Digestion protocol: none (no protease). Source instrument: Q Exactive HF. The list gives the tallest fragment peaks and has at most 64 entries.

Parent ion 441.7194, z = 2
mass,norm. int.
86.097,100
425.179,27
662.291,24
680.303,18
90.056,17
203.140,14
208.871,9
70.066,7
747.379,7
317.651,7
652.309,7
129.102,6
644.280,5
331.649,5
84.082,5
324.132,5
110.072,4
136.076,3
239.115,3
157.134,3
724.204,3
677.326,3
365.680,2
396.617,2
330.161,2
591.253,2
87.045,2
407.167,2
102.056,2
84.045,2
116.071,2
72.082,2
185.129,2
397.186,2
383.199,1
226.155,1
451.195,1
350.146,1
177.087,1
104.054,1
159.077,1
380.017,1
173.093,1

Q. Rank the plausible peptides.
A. GEHTPSALA
Confidence: 98%
Not ruled out: none found

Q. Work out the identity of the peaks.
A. 70.07 is immonium P; 84.05 is immonium E-18; 86.10 is immonium L/I; 90.06 is y1; 102.06 is immonium E; 110.07 is immonium H; 159.08 is a2; 185.13 is y2-18; 203.14 is y2; 239.12 is int(HT); 324.13 is b3; 331.65 is b7-18^2; 397.19 is a4; 407.17 is b4-18; 425.18 is b4; 591.25 is b6-18; 652.31 is a7; 662.29 is b7-18; 680.30 is b7

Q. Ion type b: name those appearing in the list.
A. b3, b4 and b7.

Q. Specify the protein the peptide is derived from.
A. Fructose-bisphosphate aldolase A (ALDOA, P04075), residues 155 to 163.